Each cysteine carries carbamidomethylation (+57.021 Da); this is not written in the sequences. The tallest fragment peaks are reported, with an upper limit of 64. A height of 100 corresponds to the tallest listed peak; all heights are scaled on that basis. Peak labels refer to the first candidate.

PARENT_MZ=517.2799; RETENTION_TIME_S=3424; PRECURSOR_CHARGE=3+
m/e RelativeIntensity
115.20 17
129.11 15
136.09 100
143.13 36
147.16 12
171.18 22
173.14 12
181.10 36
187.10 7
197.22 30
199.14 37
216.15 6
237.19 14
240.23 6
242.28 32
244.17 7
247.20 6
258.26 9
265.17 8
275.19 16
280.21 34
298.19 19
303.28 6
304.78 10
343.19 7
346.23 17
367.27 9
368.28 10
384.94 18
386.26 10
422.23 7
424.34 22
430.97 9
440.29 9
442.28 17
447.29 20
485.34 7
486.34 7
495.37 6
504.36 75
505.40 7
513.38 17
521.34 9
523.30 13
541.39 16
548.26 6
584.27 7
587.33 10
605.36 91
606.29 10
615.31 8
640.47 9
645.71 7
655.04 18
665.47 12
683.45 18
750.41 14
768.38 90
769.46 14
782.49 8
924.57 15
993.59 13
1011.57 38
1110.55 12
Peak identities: 115.20 = a2, 129.11 = y1-H2O, 136.09 = Y immonium, 143.13 = b2, 147.16 = y1, 242.28 = b3, 258.26 = y2-NH3, 275.19 = y2, 303.28 = y6^2, 346.23 = y3, 384.94 = y7^2, 422.23 = b5-H2O, 440.29 = b5, 447.29 = y4, 504.36 = y5, 505.40 = y5 13C, 521.34 = b6-H2O, 587.33 = y6-H2O, 605.36 = y6, 655.04 = y13^2, 683.45 = b8, 750.41 = y7-H2O, 768.38 = y7, 769.46 = y7 13C, 782.49 = b9, 924.57 = y9, 1011.57 = y10, 1110.55 = y11
Ranking:
* AAVPTVSGVYTGTAQK: very strong
Mass error: +2.0 ppm | Explained intensity: 60% | Organism: Salmonella phage

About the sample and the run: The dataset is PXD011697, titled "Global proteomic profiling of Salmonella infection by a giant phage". The sample was sourced from Salmonella phage SPN3US. Experimental condition: material: cells; medium: M9CA medium with glucose. The protease used was trypsin. Acquisition was done on Orbitrap Fusion Lumos. Fragment masses are of low resolution, good to about 0.5 m/z.